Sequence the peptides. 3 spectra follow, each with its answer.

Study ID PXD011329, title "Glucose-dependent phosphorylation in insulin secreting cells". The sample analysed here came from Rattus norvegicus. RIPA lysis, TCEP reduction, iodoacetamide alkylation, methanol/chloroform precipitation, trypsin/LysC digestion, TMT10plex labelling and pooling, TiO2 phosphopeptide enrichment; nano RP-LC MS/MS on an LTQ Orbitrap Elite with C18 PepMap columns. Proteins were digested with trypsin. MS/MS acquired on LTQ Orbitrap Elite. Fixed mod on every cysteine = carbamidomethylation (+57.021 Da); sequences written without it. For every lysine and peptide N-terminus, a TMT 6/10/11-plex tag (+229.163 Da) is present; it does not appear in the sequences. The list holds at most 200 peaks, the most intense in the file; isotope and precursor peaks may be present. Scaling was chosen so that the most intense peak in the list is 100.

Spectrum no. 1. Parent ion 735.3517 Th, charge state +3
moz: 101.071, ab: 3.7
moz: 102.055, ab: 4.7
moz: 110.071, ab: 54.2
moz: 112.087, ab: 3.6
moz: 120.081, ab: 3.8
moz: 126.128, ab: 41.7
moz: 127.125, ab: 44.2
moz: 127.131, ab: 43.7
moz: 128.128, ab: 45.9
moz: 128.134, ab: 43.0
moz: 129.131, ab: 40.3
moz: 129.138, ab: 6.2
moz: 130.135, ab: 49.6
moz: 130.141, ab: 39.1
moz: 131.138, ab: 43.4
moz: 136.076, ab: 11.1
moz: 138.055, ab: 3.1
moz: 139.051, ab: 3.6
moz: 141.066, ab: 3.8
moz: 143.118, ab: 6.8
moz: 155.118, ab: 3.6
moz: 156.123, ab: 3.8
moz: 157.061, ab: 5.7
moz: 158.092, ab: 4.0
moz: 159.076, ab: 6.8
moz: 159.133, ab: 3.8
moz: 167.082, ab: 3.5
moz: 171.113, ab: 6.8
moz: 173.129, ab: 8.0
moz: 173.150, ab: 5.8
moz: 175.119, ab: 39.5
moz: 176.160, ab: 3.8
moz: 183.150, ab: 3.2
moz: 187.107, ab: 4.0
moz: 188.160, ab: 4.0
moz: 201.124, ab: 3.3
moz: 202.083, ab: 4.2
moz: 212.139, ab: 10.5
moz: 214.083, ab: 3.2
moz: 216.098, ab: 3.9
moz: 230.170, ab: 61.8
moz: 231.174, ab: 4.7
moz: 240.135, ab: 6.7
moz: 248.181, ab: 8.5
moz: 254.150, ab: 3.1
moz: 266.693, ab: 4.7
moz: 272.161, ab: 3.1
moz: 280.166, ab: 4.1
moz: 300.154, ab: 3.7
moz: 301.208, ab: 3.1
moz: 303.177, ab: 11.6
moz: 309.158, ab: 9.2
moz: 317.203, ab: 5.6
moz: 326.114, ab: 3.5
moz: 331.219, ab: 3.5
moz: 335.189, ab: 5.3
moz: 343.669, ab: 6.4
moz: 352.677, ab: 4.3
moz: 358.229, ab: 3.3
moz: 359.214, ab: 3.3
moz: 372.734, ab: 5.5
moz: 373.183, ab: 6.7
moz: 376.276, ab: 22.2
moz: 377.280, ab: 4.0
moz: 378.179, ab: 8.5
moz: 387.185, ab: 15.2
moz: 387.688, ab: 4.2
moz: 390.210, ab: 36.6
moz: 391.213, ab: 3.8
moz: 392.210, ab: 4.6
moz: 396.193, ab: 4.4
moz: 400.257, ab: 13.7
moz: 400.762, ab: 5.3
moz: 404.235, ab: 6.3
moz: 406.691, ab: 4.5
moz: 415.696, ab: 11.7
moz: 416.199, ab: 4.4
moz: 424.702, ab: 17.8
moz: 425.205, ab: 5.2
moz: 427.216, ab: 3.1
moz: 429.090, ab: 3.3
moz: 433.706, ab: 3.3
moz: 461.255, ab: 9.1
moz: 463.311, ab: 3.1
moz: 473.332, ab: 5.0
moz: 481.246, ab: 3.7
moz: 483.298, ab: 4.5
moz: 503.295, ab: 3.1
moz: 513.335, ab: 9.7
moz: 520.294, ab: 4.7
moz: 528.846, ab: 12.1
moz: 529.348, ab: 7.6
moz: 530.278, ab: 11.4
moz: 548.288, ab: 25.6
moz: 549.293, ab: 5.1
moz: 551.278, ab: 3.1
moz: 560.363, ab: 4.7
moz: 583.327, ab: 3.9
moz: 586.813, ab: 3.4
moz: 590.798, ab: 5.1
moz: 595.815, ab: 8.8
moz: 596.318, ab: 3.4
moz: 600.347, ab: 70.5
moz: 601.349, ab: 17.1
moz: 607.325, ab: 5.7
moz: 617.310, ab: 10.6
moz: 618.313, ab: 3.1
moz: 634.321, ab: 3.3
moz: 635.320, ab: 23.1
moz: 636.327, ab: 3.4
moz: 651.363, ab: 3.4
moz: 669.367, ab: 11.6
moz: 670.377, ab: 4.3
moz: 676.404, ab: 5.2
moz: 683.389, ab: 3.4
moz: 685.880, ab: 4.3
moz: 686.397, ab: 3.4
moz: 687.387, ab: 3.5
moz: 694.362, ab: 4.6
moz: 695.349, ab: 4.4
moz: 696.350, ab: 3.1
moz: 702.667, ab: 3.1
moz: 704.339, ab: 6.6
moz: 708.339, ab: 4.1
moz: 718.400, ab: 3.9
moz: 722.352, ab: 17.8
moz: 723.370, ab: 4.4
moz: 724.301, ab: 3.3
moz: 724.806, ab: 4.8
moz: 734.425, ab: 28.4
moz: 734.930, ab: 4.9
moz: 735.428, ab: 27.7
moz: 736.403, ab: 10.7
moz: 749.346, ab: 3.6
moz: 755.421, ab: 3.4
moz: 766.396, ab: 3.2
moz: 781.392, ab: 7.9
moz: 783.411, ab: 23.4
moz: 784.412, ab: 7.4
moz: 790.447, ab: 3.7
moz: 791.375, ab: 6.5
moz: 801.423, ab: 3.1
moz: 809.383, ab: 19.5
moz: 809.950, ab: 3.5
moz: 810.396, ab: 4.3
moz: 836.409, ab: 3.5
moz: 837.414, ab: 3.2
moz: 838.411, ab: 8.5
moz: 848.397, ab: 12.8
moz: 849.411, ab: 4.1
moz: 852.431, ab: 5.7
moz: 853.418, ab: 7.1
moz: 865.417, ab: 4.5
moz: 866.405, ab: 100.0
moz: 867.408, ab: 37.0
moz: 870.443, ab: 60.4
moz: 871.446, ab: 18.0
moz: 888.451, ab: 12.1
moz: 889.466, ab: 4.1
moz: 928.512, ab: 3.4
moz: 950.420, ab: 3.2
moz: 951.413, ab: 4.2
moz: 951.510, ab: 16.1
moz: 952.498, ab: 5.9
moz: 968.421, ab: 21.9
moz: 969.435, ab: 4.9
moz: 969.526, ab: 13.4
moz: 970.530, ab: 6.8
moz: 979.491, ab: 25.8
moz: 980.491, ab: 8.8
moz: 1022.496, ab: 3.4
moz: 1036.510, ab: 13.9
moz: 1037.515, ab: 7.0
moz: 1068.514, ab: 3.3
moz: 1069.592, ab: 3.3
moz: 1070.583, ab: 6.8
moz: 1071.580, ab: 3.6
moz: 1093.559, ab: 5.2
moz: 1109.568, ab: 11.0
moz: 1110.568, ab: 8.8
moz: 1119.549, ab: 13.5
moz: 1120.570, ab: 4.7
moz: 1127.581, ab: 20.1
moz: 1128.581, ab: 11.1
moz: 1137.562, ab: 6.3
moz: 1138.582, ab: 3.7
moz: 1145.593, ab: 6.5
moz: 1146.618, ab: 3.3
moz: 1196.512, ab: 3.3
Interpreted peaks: 175.119 y1 +R; 303.177 y2 +Q; 390.210 y3 +S; 503.295 y4 +I; 600.347 y5 +P; 968.421 y8 +SNS(+79.97); 317.203 b1 +S; 404.235 b2 +S; 461.255 b3 +G; 548.288 b4 +S; 635.320 b5 +S; 722.352 b6 +S; 809.383 b7 +S; 866.405 b8 +G; 979.491 b9 +L; 1036.510 b10 +G; 1137.562 b11 +T; 158.092 y1-17; 373.183 y3-17; 669.367 y6-98; 335.189 y6-98(2+); 783.411 y7-98; 392.210 y7-98(2+); 870.443 y8-98; 1127.581 y11-98; 530.278 b4-18; 617.310 b5-18; 704.339 b6-18; 791.375 b7-18; 848.397 b8-18; 1119.549 b11-18; 520.294 a4; 607.325 a5; 694.362 a6; 781.392 a7; 838.411 a8; 1109.568 a11; 141.066 int GT-18; 143.118 int GL-28; 159.076 int GT; 171.113 int GL; 173.129 int TV-28; 187.107 int VS; 201.124 int TV; 202.083 int SN; 216.098 int SQ; 254.150 int LGT-18; 272.161 int LGT; 101.071 Q immonium; 112.087 R-17 immonium; 230.170 whole tag; 126.128 tag reporter; 127.125 tag reporter; 127.131 tag reporter; 128.128 tag reporter; 128.134 tag reporter; 129.131 tag reporter; 129.138 tag reporter; 130.135 tag reporter; 130.141 tag reporter; 131.138 tag reporter; 231.174 whole tag M+1; 391.213 y3 M+1; 549.293 b4 M+1; 601.349 y5 M+1; 618.313 b5-18 M+1; 636.327 b5 M+1; 784.412 y7-98 M+1; 867.408 b8 M+1; 871.446 y8-98 M+1; 980.491 b9 M+1; 1037.515 b10 M+1; 1110.568 a11 M+1; 1128.581 y11-98 M+1
First choice: SSGSSSSGLGTVSNS(+79.97)PISQR
Posterior probability: 99%
Precursor error: +0.5 ppm; From protein: Histone lysine demethylase PHF8 (Phf8, D4AD31); Residues the ladder does not order: S13-S15

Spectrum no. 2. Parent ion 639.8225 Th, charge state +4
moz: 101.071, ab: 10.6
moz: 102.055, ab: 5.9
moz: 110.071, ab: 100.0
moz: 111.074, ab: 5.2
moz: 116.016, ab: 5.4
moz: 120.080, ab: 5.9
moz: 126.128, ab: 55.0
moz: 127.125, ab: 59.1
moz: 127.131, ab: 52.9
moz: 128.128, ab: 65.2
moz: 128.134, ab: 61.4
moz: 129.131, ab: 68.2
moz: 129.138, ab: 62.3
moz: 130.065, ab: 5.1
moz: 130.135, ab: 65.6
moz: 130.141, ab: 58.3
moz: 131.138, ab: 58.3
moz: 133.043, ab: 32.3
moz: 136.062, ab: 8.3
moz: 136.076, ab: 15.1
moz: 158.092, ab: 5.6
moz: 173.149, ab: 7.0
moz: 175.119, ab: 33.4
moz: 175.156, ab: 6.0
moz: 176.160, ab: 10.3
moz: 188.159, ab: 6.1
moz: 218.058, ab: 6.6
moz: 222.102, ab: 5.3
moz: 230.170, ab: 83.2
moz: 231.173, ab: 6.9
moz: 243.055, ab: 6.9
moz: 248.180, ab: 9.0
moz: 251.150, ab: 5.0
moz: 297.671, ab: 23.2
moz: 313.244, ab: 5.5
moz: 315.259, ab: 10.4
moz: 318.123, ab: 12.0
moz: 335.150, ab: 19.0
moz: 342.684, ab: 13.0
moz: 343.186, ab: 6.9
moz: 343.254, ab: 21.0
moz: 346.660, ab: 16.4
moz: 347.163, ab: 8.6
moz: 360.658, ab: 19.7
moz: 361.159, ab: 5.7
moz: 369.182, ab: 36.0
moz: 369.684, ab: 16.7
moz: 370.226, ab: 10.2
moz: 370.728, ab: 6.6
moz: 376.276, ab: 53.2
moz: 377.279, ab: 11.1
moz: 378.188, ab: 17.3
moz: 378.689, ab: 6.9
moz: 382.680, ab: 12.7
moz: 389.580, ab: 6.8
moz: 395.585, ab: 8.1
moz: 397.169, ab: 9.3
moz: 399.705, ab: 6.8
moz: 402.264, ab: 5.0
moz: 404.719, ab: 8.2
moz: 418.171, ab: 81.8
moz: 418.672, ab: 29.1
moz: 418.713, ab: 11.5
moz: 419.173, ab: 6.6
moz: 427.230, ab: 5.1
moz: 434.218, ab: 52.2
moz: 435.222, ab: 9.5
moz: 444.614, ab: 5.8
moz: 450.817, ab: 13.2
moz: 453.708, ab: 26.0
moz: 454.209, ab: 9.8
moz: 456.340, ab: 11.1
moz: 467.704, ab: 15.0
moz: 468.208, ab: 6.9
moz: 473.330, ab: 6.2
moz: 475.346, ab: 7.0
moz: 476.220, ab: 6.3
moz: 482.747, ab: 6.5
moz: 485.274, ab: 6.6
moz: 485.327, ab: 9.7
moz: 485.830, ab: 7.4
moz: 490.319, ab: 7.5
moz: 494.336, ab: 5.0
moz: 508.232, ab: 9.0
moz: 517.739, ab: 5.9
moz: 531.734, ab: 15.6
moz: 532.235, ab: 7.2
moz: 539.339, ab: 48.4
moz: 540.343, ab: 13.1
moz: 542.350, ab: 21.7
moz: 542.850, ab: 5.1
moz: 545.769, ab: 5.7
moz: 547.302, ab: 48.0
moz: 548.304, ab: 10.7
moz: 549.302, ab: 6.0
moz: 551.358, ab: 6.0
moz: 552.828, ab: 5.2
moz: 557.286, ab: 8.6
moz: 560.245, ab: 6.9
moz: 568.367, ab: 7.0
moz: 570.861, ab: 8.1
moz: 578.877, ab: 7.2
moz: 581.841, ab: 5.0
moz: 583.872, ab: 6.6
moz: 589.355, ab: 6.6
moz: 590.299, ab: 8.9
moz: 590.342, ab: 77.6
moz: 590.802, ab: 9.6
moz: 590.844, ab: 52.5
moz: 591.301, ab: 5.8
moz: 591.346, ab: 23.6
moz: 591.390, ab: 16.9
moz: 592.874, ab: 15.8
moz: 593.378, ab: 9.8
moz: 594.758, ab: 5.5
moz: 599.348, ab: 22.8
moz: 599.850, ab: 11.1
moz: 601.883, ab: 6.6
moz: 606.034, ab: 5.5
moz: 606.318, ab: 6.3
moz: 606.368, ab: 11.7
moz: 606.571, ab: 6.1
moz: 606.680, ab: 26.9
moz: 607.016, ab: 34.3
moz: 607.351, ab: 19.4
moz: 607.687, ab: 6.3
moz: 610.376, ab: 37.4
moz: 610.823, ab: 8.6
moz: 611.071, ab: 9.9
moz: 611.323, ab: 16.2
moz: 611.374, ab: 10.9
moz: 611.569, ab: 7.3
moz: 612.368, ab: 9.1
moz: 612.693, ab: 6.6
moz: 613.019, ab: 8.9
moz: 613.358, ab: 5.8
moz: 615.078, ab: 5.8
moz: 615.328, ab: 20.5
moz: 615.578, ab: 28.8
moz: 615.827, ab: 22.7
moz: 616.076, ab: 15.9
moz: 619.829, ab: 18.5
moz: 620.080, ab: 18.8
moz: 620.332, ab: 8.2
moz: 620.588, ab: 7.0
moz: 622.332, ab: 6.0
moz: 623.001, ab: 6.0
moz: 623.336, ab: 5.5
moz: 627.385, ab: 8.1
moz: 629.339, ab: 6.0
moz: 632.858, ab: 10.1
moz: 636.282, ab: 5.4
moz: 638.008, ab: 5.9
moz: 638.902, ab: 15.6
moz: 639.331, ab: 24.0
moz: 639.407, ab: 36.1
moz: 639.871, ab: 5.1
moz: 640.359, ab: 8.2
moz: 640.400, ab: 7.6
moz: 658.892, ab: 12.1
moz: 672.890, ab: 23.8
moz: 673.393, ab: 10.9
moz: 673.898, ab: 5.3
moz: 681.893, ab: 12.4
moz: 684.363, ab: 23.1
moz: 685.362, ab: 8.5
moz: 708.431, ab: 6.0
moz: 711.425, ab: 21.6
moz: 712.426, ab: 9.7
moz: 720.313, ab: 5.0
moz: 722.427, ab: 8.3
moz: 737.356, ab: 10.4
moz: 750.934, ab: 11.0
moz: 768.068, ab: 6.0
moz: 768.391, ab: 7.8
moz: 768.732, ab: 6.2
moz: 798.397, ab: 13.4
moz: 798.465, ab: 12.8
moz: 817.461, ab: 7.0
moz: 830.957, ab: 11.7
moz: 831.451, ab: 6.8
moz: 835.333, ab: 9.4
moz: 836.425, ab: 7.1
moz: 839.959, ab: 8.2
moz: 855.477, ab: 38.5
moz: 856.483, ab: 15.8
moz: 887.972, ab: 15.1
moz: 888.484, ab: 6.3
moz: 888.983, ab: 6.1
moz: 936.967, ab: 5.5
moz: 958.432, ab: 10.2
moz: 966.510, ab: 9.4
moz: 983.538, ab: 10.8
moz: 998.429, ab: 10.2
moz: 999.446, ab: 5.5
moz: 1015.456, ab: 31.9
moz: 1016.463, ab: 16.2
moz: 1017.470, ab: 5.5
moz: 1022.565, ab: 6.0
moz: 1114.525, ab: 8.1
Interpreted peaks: 175.119 y1 +R; 335.150 y2 +C; 434.218 y3 +V; 547.302 y4 +L; 684.363 y5 +H; 342.684 y5(2+); 798.397 y6 +N; 399.705 y6(2+); 958.432 y7 +C; 1015.456 y8 +G; 508.232 y8(2+); 1114.525 y9 +V; 343.254 b1 +L; 456.340 b2 +I; 450.817 b4(2+) +SK; 936.967 b12(2+); 158.092 y1-17; 318.123 y2-17; 998.429 y8-17; 485.327 b5-98(2+); 542.350 b6-98(2+); 592.874 b7-98(2+); 632.858 b7-18(2+); 672.890 b8-98(2+); 722.427 b9-98(2+); 750.934 b10-98(2+); 830.957 b11-98(2+); 887.972 b12-98(2+); 315.259 a1; 615.328 p-98(4+); 110.071 H immonium; 133.043 C(cam) immonium; 230.170 whole tag; 126.128 tag reporter; 127.125 tag reporter; 127.131 tag reporter; 128.128 tag reporter; 128.134 tag reporter; 129.131 tag reporter; 129.138 tag reporter; 130.135 tag reporter; 130.141 tag reporter; 131.138 tag reporter; 111.074 H immonium M+1; 231.173 whole tag M+1; 343.186 y5(2+) M+1; 435.222 y3 M+1; 485.830 b5-98(2+) M+1; 542.850 b6-98(2+) M+1; 548.304 y4 M+1; 593.378 b7-98(2+) M+1; 615.578 p-98(4+) M+1; 615.827 p-98(4+) M+2; 616.076 p-98(4+) M+3; 673.393 b8-98(2+) M+1; 673.898 b8-98(2+) M+2; 685.362 y5 M+1; 831.451 b11-98(2+) M+1; 1016.463 y8 M+1; 1017.470 y8 M+2
First choice: LISKS(+79.97)NTCVGCNHLVCR
Posterior probability: 90%
Also possible: LIS(+79.97)KSNTCVGCNHLVCR (10%)
The fragments leave the site open.
Precursor error: +1.2 ppm; From protein: Synaptotagmin-like protein 4 (Sytl4, Q8VHQ7); Residues the ladder does not order: S3-K4, S5-C8

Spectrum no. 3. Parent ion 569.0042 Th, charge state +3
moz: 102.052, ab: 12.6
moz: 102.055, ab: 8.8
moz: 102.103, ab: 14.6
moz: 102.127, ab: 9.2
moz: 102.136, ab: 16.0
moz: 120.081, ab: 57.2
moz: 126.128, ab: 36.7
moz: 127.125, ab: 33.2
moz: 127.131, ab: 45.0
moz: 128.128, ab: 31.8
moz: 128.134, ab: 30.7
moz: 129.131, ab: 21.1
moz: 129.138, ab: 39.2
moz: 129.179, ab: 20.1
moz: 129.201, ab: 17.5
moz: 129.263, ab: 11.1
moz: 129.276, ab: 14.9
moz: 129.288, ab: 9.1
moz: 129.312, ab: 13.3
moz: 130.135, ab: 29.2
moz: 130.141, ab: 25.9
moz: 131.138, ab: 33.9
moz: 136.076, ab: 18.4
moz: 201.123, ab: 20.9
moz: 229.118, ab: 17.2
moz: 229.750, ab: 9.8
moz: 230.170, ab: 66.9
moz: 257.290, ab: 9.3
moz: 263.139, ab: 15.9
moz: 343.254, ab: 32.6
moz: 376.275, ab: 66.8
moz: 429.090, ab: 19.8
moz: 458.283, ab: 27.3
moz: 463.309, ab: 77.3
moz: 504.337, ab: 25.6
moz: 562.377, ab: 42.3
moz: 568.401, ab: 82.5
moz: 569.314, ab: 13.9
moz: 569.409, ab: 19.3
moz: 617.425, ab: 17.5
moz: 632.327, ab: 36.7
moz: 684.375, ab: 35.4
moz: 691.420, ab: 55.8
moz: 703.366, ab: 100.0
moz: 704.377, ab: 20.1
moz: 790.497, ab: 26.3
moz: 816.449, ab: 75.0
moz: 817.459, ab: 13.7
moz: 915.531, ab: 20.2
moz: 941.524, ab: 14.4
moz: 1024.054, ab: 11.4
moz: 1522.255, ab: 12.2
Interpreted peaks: 376.275 y1 +K; 463.309 y2 +S; 562.377 y3 +V; 691.420 y4 +E; 632.327 b4; 703.366 b5 +A; 816.449 b6 +L; 201.123 int VE-28; 229.118 int VE; 102.055 E immonium; 230.170 whole tag; 126.128 tag reporter; 127.125 tag reporter; 127.131 tag reporter; 128.128 tag reporter; 128.134 tag reporter; 129.131 tag reporter; 129.138 tag reporter; 130.135 tag reporter; 130.141 tag reporter; 131.138 tag reporter; 817.459 b6 M+1
First choice: AAMEALVVEVSK
Posterior probability: 99%
Precursor error: +0.6 ppm; From protein: ATP-dependent RNA helicase A (Dhx9, A0A8I6ABZ7); Residues the ladder does not order: A1-E4